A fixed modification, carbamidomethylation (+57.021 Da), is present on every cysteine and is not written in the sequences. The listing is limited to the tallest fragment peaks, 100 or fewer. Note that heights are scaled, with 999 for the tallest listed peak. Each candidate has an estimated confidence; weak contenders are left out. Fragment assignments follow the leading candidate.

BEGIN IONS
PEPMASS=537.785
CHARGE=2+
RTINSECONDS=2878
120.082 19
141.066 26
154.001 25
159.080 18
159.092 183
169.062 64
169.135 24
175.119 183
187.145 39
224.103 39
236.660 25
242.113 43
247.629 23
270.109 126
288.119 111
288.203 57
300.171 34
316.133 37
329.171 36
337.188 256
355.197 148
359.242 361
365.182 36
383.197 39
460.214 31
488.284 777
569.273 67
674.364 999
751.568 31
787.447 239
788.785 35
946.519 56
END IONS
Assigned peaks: 175.119: y(1) | 288.203: y(2) | 359.242: y(3) | 488.284: y(4) | 674.364: y(5) | 787.447: y(6) | 288.119: b(3) | 329.171: y(5)-17^2 | 169.062: b(2)-18 | 270.109: b(3)-18 | 383.197: b(4)-18 | 569.273: b(5)-18 | 300.171: internal LW | 316.133: internal WE | 159.092: W immonium
Leading candidate: EGTLWEALR
Certainty: 0.99
Mods: none; Calculated monoisotopic mass: 1073.5506 Da; Share of listed intensity explained: 79%; From protein: Bifunctional peptidase and arginyl-hydroxylase JMJD5 (KDM8, Q8N371); Measured neutral mass: 1073.555 Da

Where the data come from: Origin (species): Homo sapiens. The digesting enzyme was trypsin. Fragmented using HCD.